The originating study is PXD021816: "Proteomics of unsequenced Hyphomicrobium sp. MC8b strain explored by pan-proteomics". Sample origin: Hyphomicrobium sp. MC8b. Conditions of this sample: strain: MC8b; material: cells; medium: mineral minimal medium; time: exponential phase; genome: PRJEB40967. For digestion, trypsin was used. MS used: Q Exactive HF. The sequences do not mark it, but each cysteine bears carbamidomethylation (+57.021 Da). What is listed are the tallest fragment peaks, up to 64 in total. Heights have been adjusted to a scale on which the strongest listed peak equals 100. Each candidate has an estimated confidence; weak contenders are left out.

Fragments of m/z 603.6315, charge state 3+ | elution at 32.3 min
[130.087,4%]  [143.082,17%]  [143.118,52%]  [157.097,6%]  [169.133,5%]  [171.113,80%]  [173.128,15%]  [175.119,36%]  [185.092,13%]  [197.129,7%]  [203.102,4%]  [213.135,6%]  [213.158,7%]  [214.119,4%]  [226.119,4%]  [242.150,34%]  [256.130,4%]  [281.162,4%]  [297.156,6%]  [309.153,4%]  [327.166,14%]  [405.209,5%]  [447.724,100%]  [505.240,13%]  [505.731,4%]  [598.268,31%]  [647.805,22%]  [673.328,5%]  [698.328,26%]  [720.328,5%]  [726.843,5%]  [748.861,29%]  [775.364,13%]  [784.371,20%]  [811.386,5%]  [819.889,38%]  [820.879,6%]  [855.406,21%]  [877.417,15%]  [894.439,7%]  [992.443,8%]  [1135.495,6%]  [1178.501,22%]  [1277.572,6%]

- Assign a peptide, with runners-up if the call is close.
  VAAATTVGEDGFERTER [firm, 99%]

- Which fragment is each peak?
  y1 175.119, y3 405.209, y4++ 281.162, y7 894.439, y7++ 447.724, y8++ 505.240, y10++ 598.268, y11++ 647.805, y12++ 698.328, y14++ 784.371, y15++ 819.889, y16++ 855.406, b2 171.113, b3 242.150, y5-NH3 673.328, y7-NH3 877.417, y8-NH3 992.443, y10-NH3 1178.501, y11-NH3 1277.572, y14-H2O++ 775.364, a2 143.118, internal AA 143.082, internal VG 157.097, internal TT-H2O 185.092, internal TT 203.102, internal AAA 214.119

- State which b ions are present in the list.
  b2 and b3.

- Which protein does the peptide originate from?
  Inosine-5'-monophosphate dehydrogenase (guaB, A0A1I7NJT1, Hyphomicrobium facile), residues 234 to 250.

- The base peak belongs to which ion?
  m/z: 447.724 | Ion: y7++ | Description: the last 7 residues (GFERTER), charge 2+

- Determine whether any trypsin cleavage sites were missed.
  The peptide has 1, after R14.